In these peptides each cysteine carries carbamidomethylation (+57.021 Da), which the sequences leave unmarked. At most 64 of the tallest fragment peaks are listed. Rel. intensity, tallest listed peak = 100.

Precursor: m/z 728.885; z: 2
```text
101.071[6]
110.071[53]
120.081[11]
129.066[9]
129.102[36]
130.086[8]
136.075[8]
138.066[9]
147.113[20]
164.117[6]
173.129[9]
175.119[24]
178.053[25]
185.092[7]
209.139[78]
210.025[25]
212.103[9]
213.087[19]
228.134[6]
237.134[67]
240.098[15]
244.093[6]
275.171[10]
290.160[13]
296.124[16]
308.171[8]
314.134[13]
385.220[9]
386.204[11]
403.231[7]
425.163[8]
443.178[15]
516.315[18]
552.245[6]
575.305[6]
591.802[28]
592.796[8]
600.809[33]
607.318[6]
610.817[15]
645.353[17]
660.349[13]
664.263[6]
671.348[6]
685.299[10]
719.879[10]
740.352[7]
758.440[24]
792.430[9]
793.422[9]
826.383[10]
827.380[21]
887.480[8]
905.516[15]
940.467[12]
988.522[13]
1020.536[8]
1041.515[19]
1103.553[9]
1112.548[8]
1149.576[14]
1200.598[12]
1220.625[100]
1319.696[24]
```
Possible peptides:
1. HVAEDLGKVFGER [0.99]
Mods: none; Elemental formula: C64H101N19O20; Theoretical neutral mass: 1455.7470 Da; Backbone bonds with an ion: 8 of 12; Protein match: Trifunctional enzyme subunit alpha, mitochondrial (HADHA, P40939); Protein positions: 598-610; Neutral mass: 1455.755 Da; Order taken from the database: G7-K8, V9-E12
Assignments: 110.071: immonium H, 120.081: immonium F, 175.119: y_1+, 209.139: a_2+, 237.134: b_2+, 290.160: b_3-H2O+, 308.171: b_3+, 552.245: b_5+, 575.305: y_10++, 607.318: y_5+, 610.817: y_11++, 660.349: y_12++, 719.879: precursor-H2O++, 792.430: y_7+, 905.516: y_8+, 1020.536: y_9+, 1149.576: y_10+, 1220.625: y_11+, 1319.696: y_12+

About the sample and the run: Organisms in this study: Homo sapiens and Mus musculus. enzyme=trypsin. Acquired on Q Exactive.